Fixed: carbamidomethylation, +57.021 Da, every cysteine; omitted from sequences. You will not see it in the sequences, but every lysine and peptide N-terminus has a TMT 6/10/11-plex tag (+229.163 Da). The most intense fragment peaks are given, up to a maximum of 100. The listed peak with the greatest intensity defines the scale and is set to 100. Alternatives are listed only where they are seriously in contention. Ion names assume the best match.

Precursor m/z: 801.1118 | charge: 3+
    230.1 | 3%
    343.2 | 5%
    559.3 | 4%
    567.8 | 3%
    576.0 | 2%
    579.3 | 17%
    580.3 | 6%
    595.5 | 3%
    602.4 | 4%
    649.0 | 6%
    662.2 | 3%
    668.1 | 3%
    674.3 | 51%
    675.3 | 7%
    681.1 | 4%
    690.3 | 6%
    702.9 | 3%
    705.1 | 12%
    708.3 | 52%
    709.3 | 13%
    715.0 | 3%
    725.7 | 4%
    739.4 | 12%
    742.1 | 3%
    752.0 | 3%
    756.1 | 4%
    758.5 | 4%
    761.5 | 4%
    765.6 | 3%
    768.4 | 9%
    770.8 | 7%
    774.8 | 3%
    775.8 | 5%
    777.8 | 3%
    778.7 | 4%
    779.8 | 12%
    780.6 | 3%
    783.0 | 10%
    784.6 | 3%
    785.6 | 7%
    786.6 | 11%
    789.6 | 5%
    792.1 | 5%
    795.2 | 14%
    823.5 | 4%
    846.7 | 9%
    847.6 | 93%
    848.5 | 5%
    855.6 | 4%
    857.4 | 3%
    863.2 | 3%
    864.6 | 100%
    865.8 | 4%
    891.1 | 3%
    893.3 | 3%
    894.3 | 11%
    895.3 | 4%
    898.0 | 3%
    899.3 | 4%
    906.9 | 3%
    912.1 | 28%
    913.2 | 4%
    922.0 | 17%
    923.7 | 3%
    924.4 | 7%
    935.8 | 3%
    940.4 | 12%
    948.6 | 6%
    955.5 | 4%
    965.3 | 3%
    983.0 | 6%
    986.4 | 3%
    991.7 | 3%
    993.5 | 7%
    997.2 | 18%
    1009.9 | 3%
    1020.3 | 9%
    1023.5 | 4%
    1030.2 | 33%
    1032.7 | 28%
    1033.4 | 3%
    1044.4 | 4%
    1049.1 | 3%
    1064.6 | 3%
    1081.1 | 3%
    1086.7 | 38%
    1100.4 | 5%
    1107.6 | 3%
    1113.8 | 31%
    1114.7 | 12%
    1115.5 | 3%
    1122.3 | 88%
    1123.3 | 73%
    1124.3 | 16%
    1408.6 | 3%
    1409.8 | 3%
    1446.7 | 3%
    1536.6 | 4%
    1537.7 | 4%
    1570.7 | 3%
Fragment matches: nothing assigned
ID: unidentified
Neutral mass: 2400.314 Da

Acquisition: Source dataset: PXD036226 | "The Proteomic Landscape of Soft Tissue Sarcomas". Biological source: Homo sapiens. Proteomic profiling of formalin-fixed paraffin-embedded tumour specimens from 321 soft tissue sarcoma patients across 11 histological subtypes, to find molecular subgroups and prognostic signatures. Samples were multiplexed with TMT 11-plex alongside a pooled reference channel and fractionated, so each run holds a mix of patients. Experimental condition: material: formalin-fixed paraffin-embedded tumour tissue; clinical group: soft tissue sarcoma; mixed: 10 sarcoma patient samples plus pooled reference; fraction: high-pH fraction 05. The digestion used trypsin. The fragmentation method was CID, and the measurements were made on Orbitrap Fusion Lumos. The fragment scans are low resolution (about ±0.5 m/z).